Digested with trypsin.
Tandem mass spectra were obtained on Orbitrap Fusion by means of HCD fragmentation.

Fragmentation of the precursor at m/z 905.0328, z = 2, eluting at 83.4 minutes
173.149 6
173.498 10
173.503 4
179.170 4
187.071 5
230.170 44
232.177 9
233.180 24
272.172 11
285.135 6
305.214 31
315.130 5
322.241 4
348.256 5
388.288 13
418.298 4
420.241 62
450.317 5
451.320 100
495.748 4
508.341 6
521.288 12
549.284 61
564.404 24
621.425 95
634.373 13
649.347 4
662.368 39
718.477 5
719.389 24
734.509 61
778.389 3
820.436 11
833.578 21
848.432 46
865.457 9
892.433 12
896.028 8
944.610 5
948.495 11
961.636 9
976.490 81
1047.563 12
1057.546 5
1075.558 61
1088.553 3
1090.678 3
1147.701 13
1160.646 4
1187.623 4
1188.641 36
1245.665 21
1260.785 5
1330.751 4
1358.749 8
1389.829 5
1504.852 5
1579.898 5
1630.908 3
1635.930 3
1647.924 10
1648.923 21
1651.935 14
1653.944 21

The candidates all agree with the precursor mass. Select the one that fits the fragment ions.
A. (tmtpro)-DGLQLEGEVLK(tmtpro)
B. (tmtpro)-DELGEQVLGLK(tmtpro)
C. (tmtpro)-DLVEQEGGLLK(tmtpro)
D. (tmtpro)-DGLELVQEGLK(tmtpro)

B; (tmtpro)-DELGEQVLGLK(tmtpro).

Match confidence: confident, 99%
Matched peaks: y1 451.32 | y3 621.43 | b6 976.49 | b1 420.24 | b2 549.28 | y4 734.51 | b7 1075.56 | b5 848.43 | b3 662.37 | b8 1188.64 | tag ion 305.21 | y2 564.40 | b4 719.39 | b9 1245.67 | y5 833.58 | a3 634.37 | y8 1147.70 | a2 521.29 | a7 1047.56 | a6 948.50 | a5 820.44 | y6 961.64 | b10 1358.75 | parent-H2O++ 896.03 | y9 1260.79 | y10 1389.83 | y6-NH3 944.61 | int(GE) 187.07 | int(GEQ) 315.13 | b7-H2O 1057.55 | a8 1160.65 | a10 1330.75 | y7 1090.68